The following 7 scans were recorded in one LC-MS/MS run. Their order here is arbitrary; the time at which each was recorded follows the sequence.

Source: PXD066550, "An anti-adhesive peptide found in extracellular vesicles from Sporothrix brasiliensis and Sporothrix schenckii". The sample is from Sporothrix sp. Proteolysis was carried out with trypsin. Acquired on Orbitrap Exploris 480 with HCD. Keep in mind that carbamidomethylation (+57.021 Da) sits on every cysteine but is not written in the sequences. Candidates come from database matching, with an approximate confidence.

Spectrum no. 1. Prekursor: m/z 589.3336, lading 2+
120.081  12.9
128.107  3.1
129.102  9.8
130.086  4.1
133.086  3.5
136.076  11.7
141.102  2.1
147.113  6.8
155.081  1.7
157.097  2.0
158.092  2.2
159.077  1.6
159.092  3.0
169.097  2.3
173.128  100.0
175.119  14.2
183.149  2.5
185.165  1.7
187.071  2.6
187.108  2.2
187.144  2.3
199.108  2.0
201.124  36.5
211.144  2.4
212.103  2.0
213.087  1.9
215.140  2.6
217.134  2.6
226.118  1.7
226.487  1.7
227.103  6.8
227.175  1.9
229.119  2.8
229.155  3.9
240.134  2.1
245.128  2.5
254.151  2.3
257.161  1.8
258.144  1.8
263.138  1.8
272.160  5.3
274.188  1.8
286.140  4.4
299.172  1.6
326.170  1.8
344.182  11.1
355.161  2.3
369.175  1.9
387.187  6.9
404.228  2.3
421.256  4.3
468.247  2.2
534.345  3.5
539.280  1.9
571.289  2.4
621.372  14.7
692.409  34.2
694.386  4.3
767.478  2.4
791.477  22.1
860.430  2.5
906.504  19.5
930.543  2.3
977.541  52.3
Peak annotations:
- 175.12: y1
- 274.19: y2
- 421.26: y3
- 534.35: y4
- 621.37: y5
- 692.41: y6
- 791.48: y7
- 906.50: y8
- 977.54: y9
- 201.12: b2
- 272.16: b3
- 387.19: b4
- 158.09: y1-NH3
- 257.16: y2-NH3
- 404.23: y3-NH3
- 254.15: b3-H2O
- 369.18: b4-H2O
- 468.25: b5-H2O
- 539.28: b6-H2O
- 173.13: a2
- 159.08: int. AS
- 187.07: int. AD
- 240.13: int. VAS-H2O
- 258.14: int. VAS
- 286.14: int. ADV
- 120.08: imm. F
Possible peptides: {"SIADVASIFVR": "99%"}
Elution time: 91.6 minutes

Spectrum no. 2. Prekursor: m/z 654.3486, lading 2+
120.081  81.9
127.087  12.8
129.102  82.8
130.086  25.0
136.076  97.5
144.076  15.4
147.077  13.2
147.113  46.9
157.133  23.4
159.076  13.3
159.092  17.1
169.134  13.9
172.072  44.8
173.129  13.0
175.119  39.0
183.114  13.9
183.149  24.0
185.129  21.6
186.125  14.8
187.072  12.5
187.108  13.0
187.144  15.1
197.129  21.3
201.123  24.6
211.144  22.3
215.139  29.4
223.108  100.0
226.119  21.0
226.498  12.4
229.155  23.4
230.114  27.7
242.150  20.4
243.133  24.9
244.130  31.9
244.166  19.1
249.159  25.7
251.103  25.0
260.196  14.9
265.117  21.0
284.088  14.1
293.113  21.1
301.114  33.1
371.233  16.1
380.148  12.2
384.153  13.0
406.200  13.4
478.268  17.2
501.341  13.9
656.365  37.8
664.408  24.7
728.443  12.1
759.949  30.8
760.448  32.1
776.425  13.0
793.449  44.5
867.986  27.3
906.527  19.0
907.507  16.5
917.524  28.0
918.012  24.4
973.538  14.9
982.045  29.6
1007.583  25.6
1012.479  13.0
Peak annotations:
- 147.11: y1
- 260.20: y2
- 501.34: y4
- 664.41: y5
- 793.45: y6
- 906.53: y7
- 1007.58: y8
- 172.07: b2
- 301.11: b3
- 129.10: y1-H2O
- 130.09: y1-NH3
- 371.23: y3-NH3
- 776.43: y6-NH3
- 284.09: b3-NH3
- 384.15: b4-H2O
- 144.08: a2
- 406.20: int. IEY
- 136.08: imm. Y
Possible peptides: {"NGETIEYLQIK": "99%"}
Elution time: 64.3 minutes

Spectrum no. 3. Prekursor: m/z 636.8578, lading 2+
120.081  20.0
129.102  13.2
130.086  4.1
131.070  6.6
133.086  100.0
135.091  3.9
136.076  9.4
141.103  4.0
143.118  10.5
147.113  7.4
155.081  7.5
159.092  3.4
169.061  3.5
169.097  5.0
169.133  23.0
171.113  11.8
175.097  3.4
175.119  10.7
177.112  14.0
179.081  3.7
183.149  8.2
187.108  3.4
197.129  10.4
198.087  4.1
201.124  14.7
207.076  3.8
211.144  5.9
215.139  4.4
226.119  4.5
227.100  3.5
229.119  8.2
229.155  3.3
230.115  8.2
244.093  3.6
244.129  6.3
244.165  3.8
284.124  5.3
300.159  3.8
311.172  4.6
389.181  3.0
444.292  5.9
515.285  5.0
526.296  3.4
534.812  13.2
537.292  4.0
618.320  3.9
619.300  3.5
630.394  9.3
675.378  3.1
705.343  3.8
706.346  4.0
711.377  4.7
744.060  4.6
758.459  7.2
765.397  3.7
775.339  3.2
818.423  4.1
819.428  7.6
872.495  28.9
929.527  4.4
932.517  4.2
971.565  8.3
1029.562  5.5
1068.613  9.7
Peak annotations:
- 175.12: y1
- 444.29: y4
- 630.39: y6
- 758.46: y7
- 872.50: y8
- 971.57: y9
- 1068.61: y10
- 534.81: y10(2+)
- 526.30: y10-NH3(2+)
- 226.12: int. SVG-H2O
- 244.13: int. SVG
- 311.17: int. PVN
- 120.08: imm. F
Possible peptides: {"GFPVNQSVGVLR": "99%"}
Elution time: 62.6 minutes

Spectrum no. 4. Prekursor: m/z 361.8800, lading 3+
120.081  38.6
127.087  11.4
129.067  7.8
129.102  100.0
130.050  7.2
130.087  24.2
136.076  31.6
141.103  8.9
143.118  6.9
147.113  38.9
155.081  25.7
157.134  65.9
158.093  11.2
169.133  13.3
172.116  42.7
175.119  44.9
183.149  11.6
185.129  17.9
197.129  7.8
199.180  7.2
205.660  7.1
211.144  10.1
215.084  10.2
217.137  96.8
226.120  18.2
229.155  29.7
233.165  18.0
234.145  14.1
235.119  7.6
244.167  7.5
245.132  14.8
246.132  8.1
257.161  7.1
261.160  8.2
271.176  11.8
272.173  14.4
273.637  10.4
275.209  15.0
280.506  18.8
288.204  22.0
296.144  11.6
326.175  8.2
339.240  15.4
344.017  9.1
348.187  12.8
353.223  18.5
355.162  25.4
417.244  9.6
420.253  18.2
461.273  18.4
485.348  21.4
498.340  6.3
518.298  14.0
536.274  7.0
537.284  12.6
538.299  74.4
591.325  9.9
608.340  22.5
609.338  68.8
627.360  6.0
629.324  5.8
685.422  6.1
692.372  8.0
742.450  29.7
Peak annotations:
- 147.11: y1
- 275.21: y2
- 485.35: y4
- 685.42: y6
- 742.45: y7
- 420.25: y8(2+)
- 280.51: y8(3+)
- 245.13: b2
- 129.10: y1-H2O
- 130.09: y1-NH3
- 217.14: a2
- 226.12: int. PGA
- 339.24: int. PLK
- 355.16: int. PGAE
Possible peptides: {"MLPGAEPLKK": "99%"}
Elution time: 31.2 minutes

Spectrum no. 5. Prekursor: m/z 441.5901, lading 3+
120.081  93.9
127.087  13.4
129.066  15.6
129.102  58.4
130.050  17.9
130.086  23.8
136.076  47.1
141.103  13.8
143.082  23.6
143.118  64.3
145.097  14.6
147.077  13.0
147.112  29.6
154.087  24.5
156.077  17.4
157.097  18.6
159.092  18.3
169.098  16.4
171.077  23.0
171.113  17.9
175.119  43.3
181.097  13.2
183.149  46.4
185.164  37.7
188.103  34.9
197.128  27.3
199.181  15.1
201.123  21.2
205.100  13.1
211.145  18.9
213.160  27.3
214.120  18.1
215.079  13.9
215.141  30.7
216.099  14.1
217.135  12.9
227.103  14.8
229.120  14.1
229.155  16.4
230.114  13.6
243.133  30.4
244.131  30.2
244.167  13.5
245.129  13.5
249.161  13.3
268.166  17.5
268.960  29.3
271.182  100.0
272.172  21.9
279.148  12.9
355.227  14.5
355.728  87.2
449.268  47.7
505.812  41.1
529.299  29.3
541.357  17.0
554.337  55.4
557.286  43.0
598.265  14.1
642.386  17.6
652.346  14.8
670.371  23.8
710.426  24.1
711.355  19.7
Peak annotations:
- 175.12: y1
- 272.17: y2
- 541.36: y4
- 271.18: y4(2+)
- 449.27: y8(2+)
- 505.81: y9(2+)
- 554.34: y10(2+)
- 216.10: b2
- 188.10: a2
- 268.17: int. PLG
Possible peptides: {"NTPLGLADIRPR": "99%"}
Elution time: 58.3 minutes

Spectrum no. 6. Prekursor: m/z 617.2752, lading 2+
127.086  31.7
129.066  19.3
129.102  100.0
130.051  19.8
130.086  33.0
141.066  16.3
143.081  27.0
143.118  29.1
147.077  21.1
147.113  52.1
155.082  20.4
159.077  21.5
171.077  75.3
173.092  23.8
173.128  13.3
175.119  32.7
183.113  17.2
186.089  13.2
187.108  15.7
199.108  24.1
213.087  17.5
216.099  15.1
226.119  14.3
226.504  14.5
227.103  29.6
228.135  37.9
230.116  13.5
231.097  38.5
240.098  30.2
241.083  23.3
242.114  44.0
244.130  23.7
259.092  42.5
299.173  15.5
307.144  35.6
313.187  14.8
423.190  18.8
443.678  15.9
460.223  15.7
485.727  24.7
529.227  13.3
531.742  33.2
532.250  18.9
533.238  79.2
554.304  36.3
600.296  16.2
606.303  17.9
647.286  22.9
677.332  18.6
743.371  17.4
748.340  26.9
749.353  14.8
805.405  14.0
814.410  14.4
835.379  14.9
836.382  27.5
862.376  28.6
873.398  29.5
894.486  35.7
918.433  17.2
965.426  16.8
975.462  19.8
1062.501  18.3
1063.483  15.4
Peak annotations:
- 147.11: y1
- 307.14: y2
- 533.24: y4
- 647.29: y5
- 748.34: y6
- 862.38: y7
- 975.46: y8
- 259.09: b2
- 129.10: y1-H2O
- 130.09: y1-NH3
- 241.08: b2-H2O
- 231.10: a2
Possible peptides: {"EELNTNPECK": "99%"}
Elution time: 21.5 minutes

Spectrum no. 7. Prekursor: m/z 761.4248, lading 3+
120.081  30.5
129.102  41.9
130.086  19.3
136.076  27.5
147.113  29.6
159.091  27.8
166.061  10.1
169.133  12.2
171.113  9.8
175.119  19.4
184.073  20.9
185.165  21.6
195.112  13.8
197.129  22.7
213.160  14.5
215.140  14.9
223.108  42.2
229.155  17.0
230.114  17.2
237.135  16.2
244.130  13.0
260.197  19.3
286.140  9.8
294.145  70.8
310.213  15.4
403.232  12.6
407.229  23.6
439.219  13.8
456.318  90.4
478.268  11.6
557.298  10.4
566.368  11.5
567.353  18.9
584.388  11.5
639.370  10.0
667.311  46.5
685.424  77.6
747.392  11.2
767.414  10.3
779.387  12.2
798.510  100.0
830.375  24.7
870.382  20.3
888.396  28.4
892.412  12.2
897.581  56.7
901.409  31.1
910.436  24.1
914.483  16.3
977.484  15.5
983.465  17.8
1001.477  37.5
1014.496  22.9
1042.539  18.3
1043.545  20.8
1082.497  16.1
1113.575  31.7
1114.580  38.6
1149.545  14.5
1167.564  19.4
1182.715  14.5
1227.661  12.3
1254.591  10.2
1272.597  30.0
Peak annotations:
- 147.11: y1
- 260.20: y2
- 456.32: y4
- 685.42: y6
- 798.51: y7
- 897.58: y8
- 1182.72: y11
- 557.30: b6
- 888.40: b9
- 1001.48: b10
- 1272.60: b13
- 130.09: y1-NH3
- 567.35: y5-NH3
- 870.38: b9-H2O
- 983.47: b10-H2O
- 1254.59: b13-H2O
- 129.10: a2
- 169.13: int. PV-CO
- 171.11: int. GL
- 185.17: int. LV-CO
- 197.13: int. PV
- 213.16: int. LV
- 215.14: int. TI
- 230.11: int. TQ
- 286.14: int. DGL
- 310.21: int. PVL
Possible peptides: {"VGGTIEDSELVDGLVLTQPVLK": "99%"}
Elution time: 92.4 minutes